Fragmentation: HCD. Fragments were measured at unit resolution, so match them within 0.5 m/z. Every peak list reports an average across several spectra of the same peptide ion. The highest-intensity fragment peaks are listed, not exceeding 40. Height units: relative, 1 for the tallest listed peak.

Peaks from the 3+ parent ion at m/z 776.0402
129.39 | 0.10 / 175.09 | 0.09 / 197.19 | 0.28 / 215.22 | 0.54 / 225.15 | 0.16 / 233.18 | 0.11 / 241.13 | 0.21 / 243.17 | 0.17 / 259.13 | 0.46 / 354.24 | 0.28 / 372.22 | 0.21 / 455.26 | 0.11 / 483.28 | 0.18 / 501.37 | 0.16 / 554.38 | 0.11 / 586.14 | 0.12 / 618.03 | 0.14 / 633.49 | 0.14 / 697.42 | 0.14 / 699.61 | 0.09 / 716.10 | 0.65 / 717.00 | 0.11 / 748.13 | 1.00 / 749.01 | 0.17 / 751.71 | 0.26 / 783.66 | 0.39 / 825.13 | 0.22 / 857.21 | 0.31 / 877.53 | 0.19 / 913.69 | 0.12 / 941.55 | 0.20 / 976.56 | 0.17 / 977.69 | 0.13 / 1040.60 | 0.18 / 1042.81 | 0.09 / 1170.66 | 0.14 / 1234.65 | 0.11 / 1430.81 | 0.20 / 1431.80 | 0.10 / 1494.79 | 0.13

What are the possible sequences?
EIEEIFAPYGHVEDVYIM[Oxidation]R (prob. 99%)

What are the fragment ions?
y1 = 175.09 | a2 = 215.22 | b2-H2O = 225.15 | b2 = 243.17 | b3-H2O = 354.24 | b3 = 372.22 | b4-H2O = 483.28 | b4 = 501.37 | y10++ = 618.03 | y5 = 697.42 | y11++ = 699.61 | y12++ = 748.13 | y13++ = 783.66 | y14++ = 857.21 | y15++ = 913.69 | y7 = 941.55 | y8 = 1040.60 | y17++ = 1042.81 | y10 = 1234.65 | y12 = 1494.79

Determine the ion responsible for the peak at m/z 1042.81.
That peak, m/z 1042.81, is y17++: the last 17 residues (EEIFAPYGHVEDVYIMR), charge 2+.

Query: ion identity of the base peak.
The identity of the m/z 748.13 peak is y12++: the last 12 residues (PYGHVEDVYIMR), charge 2+.